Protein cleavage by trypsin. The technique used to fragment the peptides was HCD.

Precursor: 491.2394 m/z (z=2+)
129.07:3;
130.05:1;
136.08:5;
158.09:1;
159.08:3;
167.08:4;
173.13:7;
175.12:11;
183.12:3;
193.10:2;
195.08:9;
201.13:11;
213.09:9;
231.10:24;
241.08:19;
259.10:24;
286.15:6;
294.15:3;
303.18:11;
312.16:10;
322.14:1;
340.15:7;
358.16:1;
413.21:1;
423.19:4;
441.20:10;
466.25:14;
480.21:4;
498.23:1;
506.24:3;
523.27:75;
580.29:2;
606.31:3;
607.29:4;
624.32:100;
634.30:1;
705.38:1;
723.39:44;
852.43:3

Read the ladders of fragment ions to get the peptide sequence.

Taking the precursor at m/z 491.2394 with its charge of 2+, we get a neutral mass of 980.464 Da.

y series, read from the C-terminus, starting from water plus a proton (19.018):
y1 175.12: +156.10 = R
y2 303.18: +128.06 = Q
y3 466.25: +163.07 = Y
y4 523.27: +57.02 = G
y5 624.32: +101.05 = T
y6 723.39: +99.07 = V
y7 852.43: +129.04 = E
How far from the last y ion to MH+? 129.04 = E

Beginning at a proton (1.007), read the b ions from the N-terminus:
b2 259.10: +258.09 = a mass that would fit E + E
b3 358.16: +99.06 = V

Assigned peptide EEVTGYQR, theoretical mass 980.456 Da.

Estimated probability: 0.99
Annotation: {"175.12": "y_1", "303.18": "y_2", "466.25": "y_3", "523.27": "y_4", "624.32": "y_5", "723.39": "y_6", "852.43": "y_7", "259.10": "b_2", "358.16": "b_3", "158.09": "y_1-17", "286.15": "y_2-17", "506.24": "y_4-17", "606.31": "y_5-18", "607.29": "y_5-17", "705.38": "y_6-18", "241.08": "b_2-18", "340.15": "b_3-18", "441.20": "b_4-18", "498.23": "b_5-18", "231.10": "a_2", "159.08": "int. TG", "173.13": "int. VT-28", "183.12": "int. VT-18", "201.13": "int. VT", "322.14": "int. TGY", "136.08": "Imm-Y"}